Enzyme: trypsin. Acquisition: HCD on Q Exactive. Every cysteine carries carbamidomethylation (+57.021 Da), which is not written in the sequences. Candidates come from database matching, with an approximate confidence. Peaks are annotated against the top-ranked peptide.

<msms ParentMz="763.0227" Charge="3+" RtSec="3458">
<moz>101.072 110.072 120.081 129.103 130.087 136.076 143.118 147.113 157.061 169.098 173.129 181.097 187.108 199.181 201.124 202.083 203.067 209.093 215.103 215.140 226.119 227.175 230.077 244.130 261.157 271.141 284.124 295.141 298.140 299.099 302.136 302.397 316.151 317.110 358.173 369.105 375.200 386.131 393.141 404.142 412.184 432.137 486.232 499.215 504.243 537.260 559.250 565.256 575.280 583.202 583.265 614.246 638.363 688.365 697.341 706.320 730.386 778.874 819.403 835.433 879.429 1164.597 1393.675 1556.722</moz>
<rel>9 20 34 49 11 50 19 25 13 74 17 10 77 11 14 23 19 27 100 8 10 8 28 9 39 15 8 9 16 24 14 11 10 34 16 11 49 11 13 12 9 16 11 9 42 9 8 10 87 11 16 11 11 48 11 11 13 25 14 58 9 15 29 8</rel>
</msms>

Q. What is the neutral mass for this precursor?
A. Using (m/z − 1.00728) × 3, the mass is 2286.046 Da.

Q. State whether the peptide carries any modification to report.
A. Yes, it carries a diglycine remnant of ubiquitin on K13.

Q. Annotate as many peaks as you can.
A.
* 120.081 = imm(F)
* 129.103 = y1-H2O
* 130.087 = y1-NH3
* 136.076 = imm(Y)
* 147.113 = y1
* 173.129 = int. SL-CO
* 187.108 = a2
* 201.124 = int. SL
* 202.083 = int. SN
* 203.067 = int. DS
* 215.103 = b2
* 230.077 = int. ND
* 244.130 = y2-NH3
* 261.157 = y2
* 284.124 = b3-H2O
* 298.140 = int. DSL-H2O
* 299.099 = int. DSN-H2O
* 302.136 = b3
* 316.151 = int. DSL
* 317.110 = int. DSN
* 358.173 = y3-NH3
* 375.200 = y3
* 393.141 = int. YGGD
* 404.142 = int. SNDS
* 432.137 = int. DSND
* 486.232 = y4-H2O
* 504.243 = y4
* 575.280 = y5
* 688.365 = y6
* 697.341 = y12++
* 778.874 = y13++
* 835.433 = y7
* 1164.597 = y9
* 1393.675 = y12

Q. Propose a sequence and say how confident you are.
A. VDSNDSLYGGDSK[GG]FLAENNK
Match confidence: 99%
Not ruled out: -